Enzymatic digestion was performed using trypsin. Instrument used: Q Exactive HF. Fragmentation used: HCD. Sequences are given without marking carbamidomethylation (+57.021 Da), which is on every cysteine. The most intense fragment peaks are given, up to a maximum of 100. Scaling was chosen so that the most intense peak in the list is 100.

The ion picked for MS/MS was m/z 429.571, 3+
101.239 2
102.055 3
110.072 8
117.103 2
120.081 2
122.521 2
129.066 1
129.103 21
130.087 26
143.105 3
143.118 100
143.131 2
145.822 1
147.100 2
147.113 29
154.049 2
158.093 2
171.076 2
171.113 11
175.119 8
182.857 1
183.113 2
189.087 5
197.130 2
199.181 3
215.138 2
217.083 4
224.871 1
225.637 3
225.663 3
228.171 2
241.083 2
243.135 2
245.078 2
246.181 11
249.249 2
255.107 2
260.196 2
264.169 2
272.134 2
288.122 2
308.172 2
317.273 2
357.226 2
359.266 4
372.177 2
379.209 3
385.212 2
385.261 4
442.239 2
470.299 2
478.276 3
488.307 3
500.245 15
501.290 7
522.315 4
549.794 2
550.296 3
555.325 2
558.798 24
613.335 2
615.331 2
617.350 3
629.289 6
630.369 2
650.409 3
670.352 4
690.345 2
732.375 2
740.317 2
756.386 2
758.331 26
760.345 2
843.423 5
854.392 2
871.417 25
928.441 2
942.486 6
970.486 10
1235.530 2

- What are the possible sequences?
  1) GLDRLDEELVK, probability 0.99

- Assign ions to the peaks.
  y(1)+ (147.113), y(2)+ (246.181), y(3)+ (359.266), y(4)+ (488.307), y(5)+ (617.350), y(6)+ (732.375), y(8)++ (501.290), y(9)++ (558.798), b(2)+ (171.113), b(4)+ (442.239), b(5)+ (555.325), b(6)+ (670.352), b(8)+ (928.441), y(1)-H2O+ (129.103), y(1)-NH3+ (130.087), y(2)-H2O+ (228.171), y(4)-H2O+ (470.299), y(9)-H2O++ (549.794), a(2)+ (143.118), EL-CO internal (215.138), DE-CO internal (217.083), EL internal (243.135), DE internal (245.078), DR internal (272.134), EEL internal (372.177), DRLD internal (500.245), imm. E (102.055), y(9)-H2O++ iso1 (550.296)